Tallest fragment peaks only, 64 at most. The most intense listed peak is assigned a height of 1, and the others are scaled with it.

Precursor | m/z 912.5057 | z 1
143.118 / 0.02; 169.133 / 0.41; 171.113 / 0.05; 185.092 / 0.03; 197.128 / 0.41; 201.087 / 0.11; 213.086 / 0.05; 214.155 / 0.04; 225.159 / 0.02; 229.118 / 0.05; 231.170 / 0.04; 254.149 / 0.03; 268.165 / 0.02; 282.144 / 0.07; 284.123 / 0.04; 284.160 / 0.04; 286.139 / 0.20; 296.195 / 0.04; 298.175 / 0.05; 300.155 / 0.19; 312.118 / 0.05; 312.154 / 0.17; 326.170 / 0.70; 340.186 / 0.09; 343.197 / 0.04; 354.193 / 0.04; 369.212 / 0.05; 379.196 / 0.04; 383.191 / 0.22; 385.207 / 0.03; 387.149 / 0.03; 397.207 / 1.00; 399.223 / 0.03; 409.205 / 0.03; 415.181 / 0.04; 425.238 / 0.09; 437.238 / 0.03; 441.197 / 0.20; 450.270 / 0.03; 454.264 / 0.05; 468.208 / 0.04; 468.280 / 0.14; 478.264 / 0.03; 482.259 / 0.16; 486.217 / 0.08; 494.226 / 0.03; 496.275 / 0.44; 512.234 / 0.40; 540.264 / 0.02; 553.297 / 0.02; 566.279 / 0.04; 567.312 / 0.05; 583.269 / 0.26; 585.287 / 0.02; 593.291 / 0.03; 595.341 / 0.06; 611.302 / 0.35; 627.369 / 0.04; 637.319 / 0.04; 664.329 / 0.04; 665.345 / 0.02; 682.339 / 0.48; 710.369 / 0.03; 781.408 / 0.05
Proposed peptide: PIDGIDAVL, low; or VADPVEAVL, very low
Peak labels (first sequence):
231.170  y(2)+ +VL
326.170  b(3)+ +PID
383.191  b(4)+ +G
496.275  b(5)+ +I
611.302  b(6)+ +D
682.339  b(7)+ +A
781.408  b(8)+ +V
399.223  y(4)-H2O+
478.264  b(5)-H2O+
593.291  b(6)-H2O+
664.329  b(7)-H2O+
298.175  a(3)+
468.280  a(5)+
286.139  int IDG
300.155  int IDA

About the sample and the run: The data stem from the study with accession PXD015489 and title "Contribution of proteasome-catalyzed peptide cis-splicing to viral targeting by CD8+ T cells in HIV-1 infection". organism=Homo sapiens. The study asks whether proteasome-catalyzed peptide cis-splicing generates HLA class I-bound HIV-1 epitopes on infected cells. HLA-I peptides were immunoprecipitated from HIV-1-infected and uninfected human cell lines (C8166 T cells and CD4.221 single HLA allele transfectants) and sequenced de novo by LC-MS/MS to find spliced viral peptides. Sample conditions: strain: C8166; material: T cell line cells; treatment: HIV-1 IIIB infection; extract: HLA class I-bound peptides (W6/32 immunoprecipitation). Keep in mind that nobody digested this sample with a protease before measuring it. The measurements were made on Orbitrap Fusion Lumos.